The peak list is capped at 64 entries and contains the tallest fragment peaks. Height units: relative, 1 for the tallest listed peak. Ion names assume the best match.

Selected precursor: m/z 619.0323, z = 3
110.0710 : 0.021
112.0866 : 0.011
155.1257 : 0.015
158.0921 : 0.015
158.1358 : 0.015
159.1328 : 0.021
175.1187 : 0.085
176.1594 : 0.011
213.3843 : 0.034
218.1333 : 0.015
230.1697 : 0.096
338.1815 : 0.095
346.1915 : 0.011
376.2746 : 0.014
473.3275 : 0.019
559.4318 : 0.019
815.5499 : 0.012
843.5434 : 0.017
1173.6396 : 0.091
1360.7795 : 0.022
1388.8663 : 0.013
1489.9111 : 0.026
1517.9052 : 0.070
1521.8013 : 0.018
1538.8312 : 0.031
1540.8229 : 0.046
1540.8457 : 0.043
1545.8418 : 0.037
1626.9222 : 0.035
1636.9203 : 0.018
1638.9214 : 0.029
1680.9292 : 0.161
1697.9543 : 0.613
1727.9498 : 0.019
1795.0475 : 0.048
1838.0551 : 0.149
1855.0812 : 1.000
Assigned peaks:
175.1187 → y1 +R
338.1815 → y2 +Y
843.5434 → b3 +(tmt)-K(tmt)QQ
1388.8663 → b6 +MGK(tmt)
1517.9052 → b7 +E
158.0921 → y1-17
559.4318 → a1
815.5499 → a3
1489.9111 → a7
1855.0812 → prec
112.0866 → imm(R-17)
230.1697 → whole tag
Proposed peptide: (tmt)-K(tmt)QQMGK(tmt)EYR [0.90]
Mods: a TMT 6/10/11-plex tag on the N-terminus, a TMT 6/10/11-plex tag on K1 and a TMT 6/10/11-plex tag on K6; Chemical formula: C73[13C]12H142N19[15N]3O21S; Calculated monoisotopic mass: 1854.0754 Da; Precursor error: -0.2 ppm; Matched intensity: 49%

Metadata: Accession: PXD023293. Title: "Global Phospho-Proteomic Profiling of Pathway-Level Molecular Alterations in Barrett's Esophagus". In terms of species, the sample is from Homo sapiens. Experimental condition: material: esophageal biopsy; multiplexed: Barrett's esophagus, paired adjacent normal and non-Barrett's control biopsies. For digestion, trypsin was used. Instrument used: Q Exactive HF-X. These are deconvoluted peaks, so an ion of higher charge, the precursor included, can appear at its 1+ m/z.